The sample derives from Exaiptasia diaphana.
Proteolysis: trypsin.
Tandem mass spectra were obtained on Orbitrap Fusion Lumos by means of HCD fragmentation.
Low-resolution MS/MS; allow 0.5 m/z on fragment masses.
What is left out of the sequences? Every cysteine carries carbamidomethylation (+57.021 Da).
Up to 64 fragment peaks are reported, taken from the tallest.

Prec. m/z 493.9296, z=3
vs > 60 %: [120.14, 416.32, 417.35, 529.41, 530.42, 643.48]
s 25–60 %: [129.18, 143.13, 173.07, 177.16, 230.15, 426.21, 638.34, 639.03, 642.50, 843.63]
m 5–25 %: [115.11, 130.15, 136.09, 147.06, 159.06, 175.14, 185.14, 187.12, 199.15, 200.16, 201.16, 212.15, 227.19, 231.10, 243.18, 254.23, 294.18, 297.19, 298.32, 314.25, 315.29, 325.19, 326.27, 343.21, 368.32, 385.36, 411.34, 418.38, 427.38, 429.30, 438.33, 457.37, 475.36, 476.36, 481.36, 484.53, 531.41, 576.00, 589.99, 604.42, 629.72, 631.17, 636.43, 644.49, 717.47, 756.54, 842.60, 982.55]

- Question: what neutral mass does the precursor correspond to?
  1478.767 Da, calculated as (m/z − 1.00728) × 3.

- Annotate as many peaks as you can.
  b9++ = 529.41 | b4 = 416.32 | imm(F) = 120.14 | a2 = 177.16 | y10++ = 638.34 | y10+++ = 426.21 | y1-H2O = 129.18 | y3++ = 212.15 | y1 = 147.06 | y2 = 294.18 | y9++ = 589.99 | b6++ = 343.21 | b2-H2O = 187.12

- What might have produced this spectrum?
  - GFPNRIPFQEFK - secure

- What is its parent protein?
  Myosin heavy chain (A0A913XA98), residues 695 to 706; it is shared, with other genes numbering 1.

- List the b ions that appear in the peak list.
  b4, b6 and b9.

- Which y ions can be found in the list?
  y1, y2, y3, y9 and y10.